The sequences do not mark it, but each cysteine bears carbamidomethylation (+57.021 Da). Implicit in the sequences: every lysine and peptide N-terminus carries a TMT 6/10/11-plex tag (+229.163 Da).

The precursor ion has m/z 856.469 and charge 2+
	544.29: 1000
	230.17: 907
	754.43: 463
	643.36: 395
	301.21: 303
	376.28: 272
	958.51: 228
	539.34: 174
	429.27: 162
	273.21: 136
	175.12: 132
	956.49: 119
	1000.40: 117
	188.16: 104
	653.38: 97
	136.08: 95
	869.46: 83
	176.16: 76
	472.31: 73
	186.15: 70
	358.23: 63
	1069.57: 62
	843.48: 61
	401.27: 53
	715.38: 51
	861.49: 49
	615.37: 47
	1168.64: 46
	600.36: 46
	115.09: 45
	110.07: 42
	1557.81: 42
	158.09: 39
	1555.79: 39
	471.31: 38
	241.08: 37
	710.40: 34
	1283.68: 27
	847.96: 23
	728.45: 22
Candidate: AQDVISN[Deamidated]TNYK (almost certain, 99%)
PTMs: deamidation on N7; Elemental formula: C69[13C]8H124N16[15N]2O25; Share of listed intensity explained: 80%; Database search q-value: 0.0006; Measured neutral mass: 1710.923 Da; Residues the ladder does not order: none
Fragment ions: y1 at 376.28; y2 at 539.34; y3 at 653.38; y4 at 754.43; y5 at 869.46; y6 at 956.49; y7 at 1069.57; y8 at 1168.64; b1 at 301.21; b2 at 429.27; b3 at 544.29; b4 at 643.36; b6 at 843.48; b7 at 958.51; a1 at 273.21; a2 at 401.27; a4 at 615.37; precursor-NH3++ at 847.96; imm(Y) at 136.08; whole tag at 230.17

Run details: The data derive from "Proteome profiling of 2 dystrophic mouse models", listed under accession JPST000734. Sample species: Mus musculus. Sample conditions: strain: C57BL/6 background; material: tibialis anterior muscle; health: mixed: healthy and Duchenne muscular dystrophy models; multiplexed genotypes: wild type, mdx, mdx52 (3 mice each); fraction: IEF fraction 13. Protease for the digest: trypsin. Tandem mass spectra were obtained on Q Exactive by means of HCD fragmentation.